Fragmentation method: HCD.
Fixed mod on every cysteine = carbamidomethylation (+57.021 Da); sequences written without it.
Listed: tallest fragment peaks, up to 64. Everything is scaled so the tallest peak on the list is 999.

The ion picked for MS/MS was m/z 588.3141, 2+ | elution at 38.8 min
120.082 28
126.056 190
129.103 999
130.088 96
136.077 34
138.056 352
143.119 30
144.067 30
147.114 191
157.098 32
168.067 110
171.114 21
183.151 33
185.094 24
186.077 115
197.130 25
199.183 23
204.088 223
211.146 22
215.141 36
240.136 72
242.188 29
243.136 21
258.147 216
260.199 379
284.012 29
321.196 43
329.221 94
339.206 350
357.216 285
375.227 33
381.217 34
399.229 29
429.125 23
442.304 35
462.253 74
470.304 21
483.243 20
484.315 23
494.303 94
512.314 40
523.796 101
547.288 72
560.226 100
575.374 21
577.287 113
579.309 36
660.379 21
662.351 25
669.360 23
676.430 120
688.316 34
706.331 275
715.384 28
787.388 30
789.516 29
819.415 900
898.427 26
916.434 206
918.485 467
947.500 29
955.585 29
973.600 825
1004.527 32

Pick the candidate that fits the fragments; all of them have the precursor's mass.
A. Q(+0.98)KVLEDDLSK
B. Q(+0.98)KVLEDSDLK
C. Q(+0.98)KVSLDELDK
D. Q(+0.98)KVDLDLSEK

(B)
For the b and y ions, the match counts are 10 for A, 12 for B, 7 for C and 6 for D.

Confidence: confident, 99%
Explained peaks: 147.114 (y1); 260.199 (y2); 375.227 (y3); 577.287 (y5); 706.331 (y6); 819.415 (y7); 918.485 (y8); 523.796 (y9²⁺); 258.147 (b2); 357.216 (b3); 470.304 (b4); 916.434 (b8); 129.103 (y1-H2O); 130.088 (y1-NH3); 242.188 (y2-H2O); 688.316 (y6-H2O); 240.136 (b2-H2O); 339.206 (b3-H2O); 898.427 (b8-H2O); 329.221 (a3); 442.304 (a4); 579.309 (prec-H2O²⁺); 215.141 (LE-CO internal); 243.136 (LE internal)